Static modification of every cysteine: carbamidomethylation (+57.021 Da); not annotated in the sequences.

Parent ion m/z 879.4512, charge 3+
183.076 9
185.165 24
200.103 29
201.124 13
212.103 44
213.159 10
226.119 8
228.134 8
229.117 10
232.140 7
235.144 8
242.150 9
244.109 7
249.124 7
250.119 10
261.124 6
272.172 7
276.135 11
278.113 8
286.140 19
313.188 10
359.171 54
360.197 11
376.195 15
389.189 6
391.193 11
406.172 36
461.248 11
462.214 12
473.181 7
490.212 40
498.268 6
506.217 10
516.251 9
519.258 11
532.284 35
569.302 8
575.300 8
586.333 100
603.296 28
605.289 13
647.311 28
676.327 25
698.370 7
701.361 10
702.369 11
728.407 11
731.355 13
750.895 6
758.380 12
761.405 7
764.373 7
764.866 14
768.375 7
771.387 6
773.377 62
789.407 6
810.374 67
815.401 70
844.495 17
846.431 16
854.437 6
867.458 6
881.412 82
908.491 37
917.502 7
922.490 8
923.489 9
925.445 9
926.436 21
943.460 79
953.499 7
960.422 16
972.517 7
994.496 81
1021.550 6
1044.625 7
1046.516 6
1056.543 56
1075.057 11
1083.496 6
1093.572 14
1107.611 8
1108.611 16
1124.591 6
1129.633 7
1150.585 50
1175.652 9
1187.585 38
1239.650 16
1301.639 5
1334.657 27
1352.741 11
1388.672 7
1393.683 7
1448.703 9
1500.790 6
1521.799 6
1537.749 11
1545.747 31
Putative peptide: (ac)-AFQVGETVVYPHHGAALIDAIETR
Match probability: 0.45
Runners-up: AHPDVFDVLLQVLDDGRLTDGQGR (prob. 0.05)
The evidence is split between these peptides.
Observed mass: 2635.332 Da
Interpreted peaks (top candidate): 702.369: y13++, 1075.057: y20++, 922.490: y17-H2O++, 1129.633: y11, 261.124: b2, 1500.790: y14, 389.189: b3, 1124.591: y21++, 750.895: y14++
Likely also present: AQLNAATTTVQGSGWGVLAYDATGQR (3+), giving 200.103: b2, 313.188: b3, 360.197: y3, 461.248: y4, 498.268: b5, 532.284: y5, 569.302: b6, 647.311: y6, 810.374: y7, 881.412: y8, 994.496: y9, 1093.572: y10, 1150.585: y11, 1393.683: y13, 1537.749: y15

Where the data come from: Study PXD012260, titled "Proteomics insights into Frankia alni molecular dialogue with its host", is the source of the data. The biological material was derived from Frankia alni ACN14a. Sample details: strain: ACN14a. Cleaved with trypsin. MS instrument: Q Exactive.